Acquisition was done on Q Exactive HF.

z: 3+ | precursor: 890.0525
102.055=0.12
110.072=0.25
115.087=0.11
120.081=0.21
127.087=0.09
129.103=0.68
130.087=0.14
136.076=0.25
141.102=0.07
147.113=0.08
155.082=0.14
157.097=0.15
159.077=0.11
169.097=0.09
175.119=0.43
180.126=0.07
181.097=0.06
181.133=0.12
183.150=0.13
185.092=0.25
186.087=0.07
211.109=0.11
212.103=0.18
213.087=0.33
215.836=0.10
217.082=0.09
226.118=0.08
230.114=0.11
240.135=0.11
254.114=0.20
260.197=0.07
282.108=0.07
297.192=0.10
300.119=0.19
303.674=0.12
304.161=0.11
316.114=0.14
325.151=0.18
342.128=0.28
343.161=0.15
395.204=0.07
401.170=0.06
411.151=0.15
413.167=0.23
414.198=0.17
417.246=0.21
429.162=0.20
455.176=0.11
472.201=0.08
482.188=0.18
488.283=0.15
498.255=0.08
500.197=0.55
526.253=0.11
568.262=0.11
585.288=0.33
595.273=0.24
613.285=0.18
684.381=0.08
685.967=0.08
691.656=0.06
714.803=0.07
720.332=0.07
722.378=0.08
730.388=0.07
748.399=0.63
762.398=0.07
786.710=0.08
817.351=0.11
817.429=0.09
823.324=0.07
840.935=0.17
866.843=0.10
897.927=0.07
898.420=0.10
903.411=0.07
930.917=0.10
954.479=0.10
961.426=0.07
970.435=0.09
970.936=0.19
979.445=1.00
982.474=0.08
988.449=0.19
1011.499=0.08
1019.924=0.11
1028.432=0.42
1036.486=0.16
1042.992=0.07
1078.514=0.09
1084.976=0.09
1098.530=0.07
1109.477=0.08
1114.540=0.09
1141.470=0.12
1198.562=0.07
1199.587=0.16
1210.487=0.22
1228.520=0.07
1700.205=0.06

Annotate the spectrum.
102.055 immonium E, 110.072 immonium H, 127.087 internal PG-CO, 136.076 immonium Y, 155.082 internal PG, 157.097 a2, 175.119 y1, 185.092 b2, 212.103 internal PGG, 213.087 internal PD, 282.108 b3-H2O, 300.119 b3, 304.161 y2, 316.114 internal DEA, 342.128 internal PDE, 401.170 a4, 411.151 b4-H2O, 413.167 internal PDEA, 417.246 y3, 429.162 b4, 472.201 a5, 482.188 b5-H2O, 488.283 y4, 500.197 b5, 526.253 internal PDEAL, 585.288 a6, 595.273 b6-H2O, 613.285 b6, 730.388 y6-H2O, 748.399 y6, 817.351 y16-H3PO4 2+, 930.917 y19-H3PO4 2+, 954.479 y8-H3PO4, 979.445 y20-H3PO4 2+, 1011.499 y9-H3PO4, 1019.924 y20-NH3 2+, 1028.432 y20 2+, 1084.976 y21 2+, 1098.530 y10-H3PO4, 1109.477 y9

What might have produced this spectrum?
SPDEALPGGLSGC[+57.0215]SSGSGHS[+79.9663]PYALER
Certainty: 99%

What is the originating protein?
Protein PRRC2B (PRRC2B, Q5JSZ5), residues 1470 to 1495.

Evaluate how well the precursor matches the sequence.
m/z (calc) = 890.0497; error = +3.2 ppm.

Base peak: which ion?
The peak at m/z 979.445 is the ion y20-H3PO4 2+, which here means the last 20 residues (PGGLSGCSSGSGHSPYALER), charge 2+ after loss of phosphoric acid.